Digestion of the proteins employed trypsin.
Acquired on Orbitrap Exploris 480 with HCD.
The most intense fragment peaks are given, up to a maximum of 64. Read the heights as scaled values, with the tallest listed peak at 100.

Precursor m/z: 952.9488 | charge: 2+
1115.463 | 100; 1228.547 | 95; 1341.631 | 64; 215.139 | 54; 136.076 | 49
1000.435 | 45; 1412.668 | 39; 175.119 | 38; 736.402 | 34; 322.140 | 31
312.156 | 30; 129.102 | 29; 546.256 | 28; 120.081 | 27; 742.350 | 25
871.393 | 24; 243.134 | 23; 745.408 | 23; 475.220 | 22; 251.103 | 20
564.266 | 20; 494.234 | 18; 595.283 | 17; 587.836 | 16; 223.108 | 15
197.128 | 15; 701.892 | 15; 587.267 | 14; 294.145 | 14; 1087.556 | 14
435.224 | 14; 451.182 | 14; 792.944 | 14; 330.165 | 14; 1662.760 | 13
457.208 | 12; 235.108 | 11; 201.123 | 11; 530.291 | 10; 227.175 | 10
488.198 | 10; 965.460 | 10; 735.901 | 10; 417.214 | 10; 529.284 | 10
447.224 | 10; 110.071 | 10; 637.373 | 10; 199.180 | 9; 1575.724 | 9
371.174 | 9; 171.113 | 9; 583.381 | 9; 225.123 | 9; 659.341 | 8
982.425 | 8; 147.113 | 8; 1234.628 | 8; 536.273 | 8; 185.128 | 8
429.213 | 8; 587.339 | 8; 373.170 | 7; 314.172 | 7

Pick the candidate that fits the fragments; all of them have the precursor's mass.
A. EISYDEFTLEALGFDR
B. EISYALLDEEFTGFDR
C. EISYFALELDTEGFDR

The answer is B.

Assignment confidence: very high
Peak identities: 1115.463 [y(9)], 1228.547 [y(10)], 1341.631 [y(11)], 215.139 [a(2)], 136.076 [Y immonium], 1000.435 [y(8)], 1412.668 [y(12)], 175.119 [y(1)], 322.140 [int(SYA)], 312.156 [b(3)-H2O], 546.256 [b(5)-H2O], 120.081 [F immonium], 742.350 [y(6)], 871.393 [y(7)], 243.134 [b(2)], 475.220 [b(4)-H2O], 251.103 [int(SY)], 564.266 [b(5)], 494.234 [y(4)], 595.283 [y(5)], 223.108 [int(SY-CO)], 435.224 [int(ISYA)], 330.165 [b(3)], 1662.760 [y(14)], 235.108 [int(YA)], 201.123 [int(IS)], 227.175 [int(LL)], 199.180 [int(LL-CO)], 1575.724 [y(13)], 225.123 [b(2)-H2O], 659.341 [b(6)-H2O], 982.425 [y(8)-H2O], 536.273 [a(5)], 185.128 [int(AL)]